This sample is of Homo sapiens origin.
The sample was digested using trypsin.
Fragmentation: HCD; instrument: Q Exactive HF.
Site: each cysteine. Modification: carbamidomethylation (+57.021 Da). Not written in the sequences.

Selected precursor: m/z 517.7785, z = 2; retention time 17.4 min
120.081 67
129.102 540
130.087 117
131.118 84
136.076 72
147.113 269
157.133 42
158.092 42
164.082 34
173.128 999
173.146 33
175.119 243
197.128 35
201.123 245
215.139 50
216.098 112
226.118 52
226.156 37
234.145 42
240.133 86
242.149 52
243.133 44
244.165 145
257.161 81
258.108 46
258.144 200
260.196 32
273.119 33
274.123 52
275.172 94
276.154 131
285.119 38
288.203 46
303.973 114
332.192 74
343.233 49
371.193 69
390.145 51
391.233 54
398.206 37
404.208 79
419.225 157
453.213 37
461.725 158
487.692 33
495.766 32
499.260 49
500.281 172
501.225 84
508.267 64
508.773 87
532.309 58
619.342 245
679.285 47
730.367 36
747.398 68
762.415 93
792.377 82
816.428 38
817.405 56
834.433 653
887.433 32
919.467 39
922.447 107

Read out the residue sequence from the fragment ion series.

Precursor neutral mass is 1033.542 Da (m/z 517.7785, charge state 2+).

y series, read from the C-terminus, starting from water plus a proton (19.018):
y1 147.113: +128.095 = K
y2 275.172: +128.059 = Q
y3 332.192: +57.020 = G
y4 419.225: +87.033 = S
y5 532.309: +113.084 = L/I
y6 619.342: +87.033 = S
y7 747.398: +128.056 = Q
y8 834.433: +87.035 = S
Subtract the last y ion from the whole peptide (MH+): 200.12 = a gap (could be L/I + S, or T + V, in either order)

These singly charged ions give only part of the sequence: (200.12 Da)SQSLSGQK. Any L could be I.

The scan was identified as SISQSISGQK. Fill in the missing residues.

SI accounts for the 200.12 gap (calc. 200.116).
Its calculated mass is 1033.540 Da, and the precursor gives 1033.542.

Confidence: almost certain, 99%
Assigned peaks: 129.102 y1-H2O; 130.087 y1-NH3; 147.113 y1; 173.128 a2; 201.123 b2; 216.098 int(SQ); 257.161 y2-H2O; 258.144 y2-NH3; 273.119 int(SGQ); 275.172 y2; 332.192 y3; 398.206 b4-H2O; 419.225 y4; 508.773 precursor-H2O²⁺; 532.309 y5; 619.342 y6; 730.367 y7-NH3; 747.398 y7; 816.428 y8-H2O; 817.405 y8-NH3; 834.433 y8